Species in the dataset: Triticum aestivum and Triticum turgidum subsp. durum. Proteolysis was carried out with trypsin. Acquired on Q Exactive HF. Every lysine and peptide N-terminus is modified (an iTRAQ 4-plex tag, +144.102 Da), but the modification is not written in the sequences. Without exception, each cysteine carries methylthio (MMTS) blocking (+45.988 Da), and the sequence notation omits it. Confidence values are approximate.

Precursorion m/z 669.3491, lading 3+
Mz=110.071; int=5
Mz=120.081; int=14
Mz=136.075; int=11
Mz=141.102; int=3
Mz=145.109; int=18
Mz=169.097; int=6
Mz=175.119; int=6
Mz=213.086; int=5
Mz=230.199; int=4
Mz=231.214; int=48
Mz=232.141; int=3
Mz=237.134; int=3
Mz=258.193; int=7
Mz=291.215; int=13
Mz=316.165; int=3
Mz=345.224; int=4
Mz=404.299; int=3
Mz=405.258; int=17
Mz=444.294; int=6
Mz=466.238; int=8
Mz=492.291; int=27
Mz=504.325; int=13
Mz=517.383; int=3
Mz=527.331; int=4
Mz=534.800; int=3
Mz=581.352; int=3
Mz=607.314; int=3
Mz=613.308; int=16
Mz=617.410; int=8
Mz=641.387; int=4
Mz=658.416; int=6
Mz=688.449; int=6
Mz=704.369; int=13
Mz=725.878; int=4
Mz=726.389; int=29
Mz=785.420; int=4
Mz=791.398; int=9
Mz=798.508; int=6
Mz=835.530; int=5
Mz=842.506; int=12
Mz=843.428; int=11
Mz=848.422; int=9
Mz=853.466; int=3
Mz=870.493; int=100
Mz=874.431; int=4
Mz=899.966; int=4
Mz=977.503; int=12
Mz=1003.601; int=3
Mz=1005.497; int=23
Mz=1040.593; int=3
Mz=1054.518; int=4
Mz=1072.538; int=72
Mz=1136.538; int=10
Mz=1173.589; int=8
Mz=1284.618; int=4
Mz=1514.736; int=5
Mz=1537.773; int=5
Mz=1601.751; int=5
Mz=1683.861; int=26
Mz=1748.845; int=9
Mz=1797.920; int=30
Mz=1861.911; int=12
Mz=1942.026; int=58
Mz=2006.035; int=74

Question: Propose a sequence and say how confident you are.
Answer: LFPRPDPTM[+15.9949]SPDFLGR
Conf.: high, 99%
Alternative assignments: none

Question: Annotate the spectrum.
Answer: imm(F) = 120.081, whole tag = 145.109, y(1) = 175.119, a(1) = 230.199, y(2) = 232.141, b(1) = 258.193, y(3) = 345.224, b(2) = 405.258, PRPD internal = 466.238, y(4) = 492.291, b(8)^2 = 534.800, y(5) = 607.314, b(4)-NH3 = 641.387, b(4) = 658.416, y(6) = 704.369, y(7) = 791.398, b(6)-NH3 = 853.466, b(6) = 870.493, y(10)-CH4SO = 1072.538, y(10) = 1136.538, y(12)-CH4SO = 1284.618, b(12) = 1514.736, y(14)-CH4SO = 1537.773, y(14) = 1601.751, y(15) = 1748.845, parent = 2006.035

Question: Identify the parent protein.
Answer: peroxidase (TRITD_3Av1G277510, A0A9R0VUS8, Triticum turgidum), residues 376 to 391 (shared; other genes: 5).

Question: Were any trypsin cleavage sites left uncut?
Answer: No missed sites.